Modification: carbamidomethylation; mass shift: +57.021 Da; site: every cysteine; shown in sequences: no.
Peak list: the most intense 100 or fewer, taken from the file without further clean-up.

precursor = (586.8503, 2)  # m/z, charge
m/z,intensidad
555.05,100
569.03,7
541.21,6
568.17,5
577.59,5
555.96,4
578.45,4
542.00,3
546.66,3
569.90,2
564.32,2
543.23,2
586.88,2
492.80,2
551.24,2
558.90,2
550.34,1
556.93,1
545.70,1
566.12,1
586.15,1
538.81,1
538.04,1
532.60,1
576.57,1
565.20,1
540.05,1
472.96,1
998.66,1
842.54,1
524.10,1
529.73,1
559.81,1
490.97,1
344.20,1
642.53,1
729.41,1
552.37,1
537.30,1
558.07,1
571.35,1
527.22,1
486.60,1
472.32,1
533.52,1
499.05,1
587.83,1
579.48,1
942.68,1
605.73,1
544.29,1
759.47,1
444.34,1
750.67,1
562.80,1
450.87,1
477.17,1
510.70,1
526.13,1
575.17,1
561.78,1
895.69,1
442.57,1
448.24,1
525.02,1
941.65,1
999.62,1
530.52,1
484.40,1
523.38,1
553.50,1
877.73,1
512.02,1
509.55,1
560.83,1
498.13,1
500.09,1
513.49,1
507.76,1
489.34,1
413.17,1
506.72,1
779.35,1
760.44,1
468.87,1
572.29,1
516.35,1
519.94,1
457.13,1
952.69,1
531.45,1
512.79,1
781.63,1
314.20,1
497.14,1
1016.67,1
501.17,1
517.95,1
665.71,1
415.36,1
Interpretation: M[Oxidation]LNRVVLVGR
Probability: 60%
Close rivals: none
Neutral mass: 1171.686 Da
Annotated peaks: none made

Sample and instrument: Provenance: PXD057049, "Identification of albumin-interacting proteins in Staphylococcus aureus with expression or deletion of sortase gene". Sample organism: Staphylococcus aureus. Recorded for this sample: genotype: wild type; treatment: albumin bait; extract: albumin pull-down. The peptides result from digestion with trypsin. MS/MS on LTQ Orbitrap Elite, fragmentation by CID. The fragment scans are low resolution (about ±0.5 m/z).